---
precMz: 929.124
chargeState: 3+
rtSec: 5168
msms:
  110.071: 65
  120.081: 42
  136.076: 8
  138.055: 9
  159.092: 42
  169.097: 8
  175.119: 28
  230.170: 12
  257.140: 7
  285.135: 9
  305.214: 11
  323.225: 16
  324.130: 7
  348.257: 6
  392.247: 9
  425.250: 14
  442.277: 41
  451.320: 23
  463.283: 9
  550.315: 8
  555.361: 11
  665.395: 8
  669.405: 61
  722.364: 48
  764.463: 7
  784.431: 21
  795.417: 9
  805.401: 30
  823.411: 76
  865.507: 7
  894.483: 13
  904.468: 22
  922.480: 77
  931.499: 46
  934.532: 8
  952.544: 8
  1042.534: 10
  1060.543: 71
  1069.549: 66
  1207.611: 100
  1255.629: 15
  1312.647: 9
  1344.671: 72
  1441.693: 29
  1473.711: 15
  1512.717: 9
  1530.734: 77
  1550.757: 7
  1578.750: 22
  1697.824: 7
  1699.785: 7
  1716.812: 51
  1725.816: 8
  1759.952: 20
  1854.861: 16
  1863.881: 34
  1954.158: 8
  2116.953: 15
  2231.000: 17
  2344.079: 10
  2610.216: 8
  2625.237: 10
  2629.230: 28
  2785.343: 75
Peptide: [+304.2071]-SASGDTVFWGEHFEFN[+0.9840]NLPAVR
How sure: secure
Modified residues: a TMTpro tag on the N-terminus and deamidation on N16; Calculated monoisotopic mass: 2784.3468 Da; Share of listed intensity explained: 89%; Residues the ladder does not order: G4-D5, P19-V21
Peak identities:
y10 1207.611
y13 1530.734
b7 922.480
b6 823.411
parent 2785.343
y11 1344.671
y9 1060.543
b8 1069.549
imm(H) 110.071
y6 669.405
y14 1716.812
b5 722.364
y8 931.499
imm(W) 159.092
imm(F) 120.081
y4 442.277
y15 1863.881
b6-H2O 805.401
b11 1441.693
y1 175.119
b12 1578.750
b7-H2O 904.468
y7 784.431
b17 2231.000
b14 1854.861
y12 1473.711
b9 1255.629
b16 2116.953
y4-NH3 425.250
a7 894.483
y5 555.361
intact tag 305.214
y9-H2O 1042.534
b18 2344.079
b10 1312.647
a6 795.417
y13-H2O 1512.717
b2 463.283
internal-HF 285.135
b1 392.247
b3 550.315
b13 1725.816
internal-PA 169.097
a12 1550.757
internal-GEH 324.130
y14-NH3 1699.785
internal-HF-CO 257.140
a13 1697.824

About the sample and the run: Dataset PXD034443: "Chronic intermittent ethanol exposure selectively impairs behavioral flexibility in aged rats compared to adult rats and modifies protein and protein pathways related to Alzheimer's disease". Species sampled: Rattus norvegicus. Sample details: material: hippocampus; time: young adult (8 weeks old at start); tmt mix: ethanol gavage and water gavage rats; fraction: 21. Digest: trypsin. Measurements were performed with Q Exactive HF as the instrument.